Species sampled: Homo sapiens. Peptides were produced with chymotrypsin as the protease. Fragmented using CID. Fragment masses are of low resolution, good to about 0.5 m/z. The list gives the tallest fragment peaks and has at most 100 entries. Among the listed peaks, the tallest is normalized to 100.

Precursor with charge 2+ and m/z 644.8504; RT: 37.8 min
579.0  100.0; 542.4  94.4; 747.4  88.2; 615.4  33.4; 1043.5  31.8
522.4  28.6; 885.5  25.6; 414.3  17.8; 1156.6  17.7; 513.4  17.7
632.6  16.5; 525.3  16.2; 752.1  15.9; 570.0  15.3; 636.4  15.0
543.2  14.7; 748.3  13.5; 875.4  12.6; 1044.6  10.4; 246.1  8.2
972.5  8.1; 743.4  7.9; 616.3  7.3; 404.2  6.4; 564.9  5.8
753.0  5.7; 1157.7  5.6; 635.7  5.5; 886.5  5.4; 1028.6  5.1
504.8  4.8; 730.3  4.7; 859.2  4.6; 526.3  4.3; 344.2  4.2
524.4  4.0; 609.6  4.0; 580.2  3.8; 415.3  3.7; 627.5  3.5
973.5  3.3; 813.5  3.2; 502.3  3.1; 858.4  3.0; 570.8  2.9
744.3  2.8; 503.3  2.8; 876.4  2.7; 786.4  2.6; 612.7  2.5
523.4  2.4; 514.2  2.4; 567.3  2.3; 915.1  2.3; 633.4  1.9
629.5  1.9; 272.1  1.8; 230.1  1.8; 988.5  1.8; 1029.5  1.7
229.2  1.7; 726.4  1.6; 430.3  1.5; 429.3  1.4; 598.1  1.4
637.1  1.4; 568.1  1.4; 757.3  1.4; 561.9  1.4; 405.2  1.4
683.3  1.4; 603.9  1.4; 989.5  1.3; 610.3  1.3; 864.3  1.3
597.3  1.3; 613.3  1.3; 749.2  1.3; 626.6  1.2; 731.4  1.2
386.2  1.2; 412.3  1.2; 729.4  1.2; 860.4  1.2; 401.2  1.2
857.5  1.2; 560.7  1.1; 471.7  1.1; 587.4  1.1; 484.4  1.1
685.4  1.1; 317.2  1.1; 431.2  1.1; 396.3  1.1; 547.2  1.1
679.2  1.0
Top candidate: KTALQPM[Oxidation]VSALN (confidence 0.98)
Modified residues: oxidation on M7; Calculated mass: 1287.6857 Da; Precursor mass error: +0.4 ppm; Share of listed intensity explained: 70%; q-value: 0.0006; Protein: Uromodulin (UMOD, P07911); Residues: 436-447; Species: Homo sapiens
Ions assigned: 246.1 y(2), 404.2 y(4), 405.2 y(4) iso1, 414.3 b(4), 415.3 b(4) iso1, 503.3 y(5), 513.4 b(10)-18^2, 522.4 b(10)^2, 524.4 b(5)-18, 525.3 b(5)-17, 526.3 b(5)-17 iso1, 542.4 b(5), 543.2 b(5) iso1, 579.0 b(11)^2, 730.3 y(7)-17, 731.4 y(7)-17 iso1, 747.4 y(7), 748.3 y(7) iso1, 786.4 b(7), 858.4 y(8)-17, 875.4 y(8), 876.4 y(8) iso1, 885.5 b(8), 886.5 b(8) iso1, 972.5 b(9), 973.5 b(9) iso1, 1043.5 b(10), 1044.6 b(10) iso1, 1156.6 b(11), 1157.7 b(11) iso1